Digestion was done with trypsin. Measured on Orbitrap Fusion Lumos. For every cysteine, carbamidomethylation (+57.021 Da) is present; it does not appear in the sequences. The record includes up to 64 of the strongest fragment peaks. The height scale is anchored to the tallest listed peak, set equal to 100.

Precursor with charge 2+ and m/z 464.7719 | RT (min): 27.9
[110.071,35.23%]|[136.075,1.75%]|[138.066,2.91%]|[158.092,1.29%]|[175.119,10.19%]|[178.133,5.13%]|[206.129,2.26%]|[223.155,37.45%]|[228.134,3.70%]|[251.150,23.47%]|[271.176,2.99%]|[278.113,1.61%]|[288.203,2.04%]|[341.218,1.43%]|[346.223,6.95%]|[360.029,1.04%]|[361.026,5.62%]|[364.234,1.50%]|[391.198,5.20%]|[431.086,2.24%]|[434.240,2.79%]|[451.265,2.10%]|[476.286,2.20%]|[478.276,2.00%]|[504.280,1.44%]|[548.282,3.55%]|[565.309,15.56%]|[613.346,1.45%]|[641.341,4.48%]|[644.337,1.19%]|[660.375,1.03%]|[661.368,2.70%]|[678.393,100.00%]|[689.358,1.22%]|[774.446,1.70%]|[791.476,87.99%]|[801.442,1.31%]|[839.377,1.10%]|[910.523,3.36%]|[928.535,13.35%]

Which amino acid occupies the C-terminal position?
That is arginine (R).

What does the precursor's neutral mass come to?
In daltons, 927.529, from (m/z − 1.00728) × 2.

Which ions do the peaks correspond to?
110.07	H immonium
136.08	Y immonium
158.09	y(1)-NH3
175.12	y(1)
223.16	a(2)
228.13	LN internal
251.15	b(2)
271.18	y(2)-NH3
278.11	NY internal
288.20	y(2)
341.22	LLN internal
346.22	b(3)-H2O
364.23	b(3)
391.20	LNY internal
434.24	y(3)-NH3
451.27	y(3)
478.28	b(4)
504.28	LLNY internal
548.28	y(4)-NH3
565.31	y(4)
613.35	a(5)
641.34	b(5)
661.37	y(5)-NH3
678.39	y(5)
774.45	y(6)-NH3
791.48	y(6)
928.54	prec

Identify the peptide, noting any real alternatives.
1. HLLNYLR	99%

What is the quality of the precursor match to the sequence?
The calculated m/z comes out at 464.7718, for an error of +0.2 ppm.